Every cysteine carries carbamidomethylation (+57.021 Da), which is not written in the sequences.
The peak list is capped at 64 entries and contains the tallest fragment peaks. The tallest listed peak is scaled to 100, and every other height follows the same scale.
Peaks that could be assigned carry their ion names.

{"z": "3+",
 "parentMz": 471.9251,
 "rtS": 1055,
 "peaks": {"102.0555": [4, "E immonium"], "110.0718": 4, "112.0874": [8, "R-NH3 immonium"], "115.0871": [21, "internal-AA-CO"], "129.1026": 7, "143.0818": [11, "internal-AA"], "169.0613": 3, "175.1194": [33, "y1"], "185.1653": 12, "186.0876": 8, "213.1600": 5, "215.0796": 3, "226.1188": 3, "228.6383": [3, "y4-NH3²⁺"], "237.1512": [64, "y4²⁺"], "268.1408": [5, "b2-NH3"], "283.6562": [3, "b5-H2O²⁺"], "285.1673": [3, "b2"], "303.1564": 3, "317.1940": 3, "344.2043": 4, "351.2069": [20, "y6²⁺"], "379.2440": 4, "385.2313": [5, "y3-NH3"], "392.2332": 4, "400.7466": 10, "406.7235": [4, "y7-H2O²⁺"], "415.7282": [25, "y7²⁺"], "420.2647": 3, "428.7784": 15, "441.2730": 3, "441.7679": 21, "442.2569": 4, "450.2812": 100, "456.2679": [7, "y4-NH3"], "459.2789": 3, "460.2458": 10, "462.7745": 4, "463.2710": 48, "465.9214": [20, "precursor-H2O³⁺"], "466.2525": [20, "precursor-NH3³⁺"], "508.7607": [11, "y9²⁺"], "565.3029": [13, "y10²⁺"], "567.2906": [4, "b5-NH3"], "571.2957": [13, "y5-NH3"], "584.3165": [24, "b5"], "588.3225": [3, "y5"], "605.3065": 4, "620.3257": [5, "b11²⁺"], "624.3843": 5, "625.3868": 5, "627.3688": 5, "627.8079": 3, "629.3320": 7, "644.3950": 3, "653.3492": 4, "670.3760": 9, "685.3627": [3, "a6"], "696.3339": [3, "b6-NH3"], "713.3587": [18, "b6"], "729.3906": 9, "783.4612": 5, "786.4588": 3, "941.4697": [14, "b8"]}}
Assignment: QRLADELDAARR (99%)
Bonds covered: 7 of 11 | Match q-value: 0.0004 | Protein's organism: Candidatus Nitrospira | Observed mass: 1412.753 Da | Residues the ladder does not order: Q1-R2, A4-D5, A9-R11

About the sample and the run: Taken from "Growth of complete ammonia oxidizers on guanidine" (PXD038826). The sample originates from Candidatus Nitrospira inopinata. Protein digestion was performed with trypsin. Mass spectrometer: Q Exactive HF. Fragmentation method: HCD.